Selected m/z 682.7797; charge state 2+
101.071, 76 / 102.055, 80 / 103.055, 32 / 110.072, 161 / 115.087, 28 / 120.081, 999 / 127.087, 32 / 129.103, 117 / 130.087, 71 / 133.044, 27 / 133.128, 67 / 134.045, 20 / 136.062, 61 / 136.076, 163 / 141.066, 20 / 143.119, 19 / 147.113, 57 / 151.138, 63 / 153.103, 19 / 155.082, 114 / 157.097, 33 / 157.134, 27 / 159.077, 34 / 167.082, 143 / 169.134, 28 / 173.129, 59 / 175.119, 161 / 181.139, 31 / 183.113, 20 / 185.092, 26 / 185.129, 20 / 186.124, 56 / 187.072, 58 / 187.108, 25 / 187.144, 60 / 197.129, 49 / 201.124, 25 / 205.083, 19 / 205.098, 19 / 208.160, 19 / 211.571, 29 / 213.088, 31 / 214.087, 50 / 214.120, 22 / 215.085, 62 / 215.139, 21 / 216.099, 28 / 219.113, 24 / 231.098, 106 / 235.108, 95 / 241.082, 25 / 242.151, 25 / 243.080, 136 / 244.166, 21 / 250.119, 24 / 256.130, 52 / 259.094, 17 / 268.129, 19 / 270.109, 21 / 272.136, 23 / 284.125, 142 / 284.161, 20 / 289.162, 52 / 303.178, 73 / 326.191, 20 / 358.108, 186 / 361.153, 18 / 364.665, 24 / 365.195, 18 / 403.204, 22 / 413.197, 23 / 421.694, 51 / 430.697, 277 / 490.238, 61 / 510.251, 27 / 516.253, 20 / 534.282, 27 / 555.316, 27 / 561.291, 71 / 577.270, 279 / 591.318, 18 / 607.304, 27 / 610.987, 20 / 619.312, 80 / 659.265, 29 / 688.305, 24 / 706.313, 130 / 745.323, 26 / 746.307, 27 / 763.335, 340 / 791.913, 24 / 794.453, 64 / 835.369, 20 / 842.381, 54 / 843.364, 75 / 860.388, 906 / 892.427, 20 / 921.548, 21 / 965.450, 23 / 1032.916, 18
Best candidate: [-17.0265]-QMDFPGESSNNR - near certain, 99%
Modifications: cyclisation to pyroglutamate on the N-terminus; Chemical formula: C55H81N17O22S; Theoretical neutral mass: 1363.5463 Da; Error: -1.0 ppm; Protein's organism: Homo sapiens; Measured neutral mass: 1363.545 Da
Ion assignments:
101.071	imm. Q
102.055	imm. E
120.081	imm. F
127.087	int(PG-CO)
155.082	int(PG)
159.077	int(GE-CO)
175.119	y1
187.072	int(GE)
215.085	a2
243.080	b2
272.136	y2-NH3
284.125	int(PGE)
289.162	y2
358.108	b3
403.204	y3
421.694	y8-H2O²⁺
430.697	y8²⁺
490.238	y4
577.270	y5
688.305	y6-H2O
706.313	y6
745.323	y7-H2O
746.307	y7-NH3
763.335	y7
842.381	y8-H2O
843.364	y8-NH3
860.388	y8

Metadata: The sample was prepared from Homo sapiens. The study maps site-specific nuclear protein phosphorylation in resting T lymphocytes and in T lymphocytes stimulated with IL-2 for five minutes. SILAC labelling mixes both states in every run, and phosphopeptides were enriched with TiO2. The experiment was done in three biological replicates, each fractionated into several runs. Protease: trypsin. Ion dissociation was performed by HCD.